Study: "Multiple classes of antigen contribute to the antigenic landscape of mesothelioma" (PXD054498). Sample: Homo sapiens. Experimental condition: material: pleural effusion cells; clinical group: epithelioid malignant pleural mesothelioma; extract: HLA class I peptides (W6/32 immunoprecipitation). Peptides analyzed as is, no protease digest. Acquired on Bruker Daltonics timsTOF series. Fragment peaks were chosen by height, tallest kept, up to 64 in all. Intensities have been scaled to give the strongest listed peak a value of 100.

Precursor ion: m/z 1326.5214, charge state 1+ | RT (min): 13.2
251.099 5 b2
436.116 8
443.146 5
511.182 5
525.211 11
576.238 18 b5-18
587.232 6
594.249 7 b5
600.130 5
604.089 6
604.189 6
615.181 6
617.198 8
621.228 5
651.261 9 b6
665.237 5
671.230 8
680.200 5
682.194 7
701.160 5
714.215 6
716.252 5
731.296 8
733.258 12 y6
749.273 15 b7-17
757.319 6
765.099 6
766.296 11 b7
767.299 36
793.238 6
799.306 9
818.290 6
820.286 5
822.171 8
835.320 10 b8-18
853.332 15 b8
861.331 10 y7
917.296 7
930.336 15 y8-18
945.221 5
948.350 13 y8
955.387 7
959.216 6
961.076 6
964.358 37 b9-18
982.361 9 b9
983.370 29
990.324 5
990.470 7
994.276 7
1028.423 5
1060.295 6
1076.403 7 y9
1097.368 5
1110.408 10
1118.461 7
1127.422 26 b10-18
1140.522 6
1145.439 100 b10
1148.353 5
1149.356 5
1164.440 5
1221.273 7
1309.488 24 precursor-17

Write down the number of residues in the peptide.
Number of residues: 11.

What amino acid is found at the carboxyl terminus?
The residue is tyrosine (Y).

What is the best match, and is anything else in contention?
YSQSQGDSEYY
How sure: 90%

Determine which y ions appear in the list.
y6, y7, y8 and y9.

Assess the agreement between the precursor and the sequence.
The theoretical value, m/z 1326.5121, yields a relative error of +7.0 ppm.

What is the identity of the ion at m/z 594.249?
Assignment for m/z 594.249: b5, i.e. the first 5 residues (YSQSQ), charge 1+.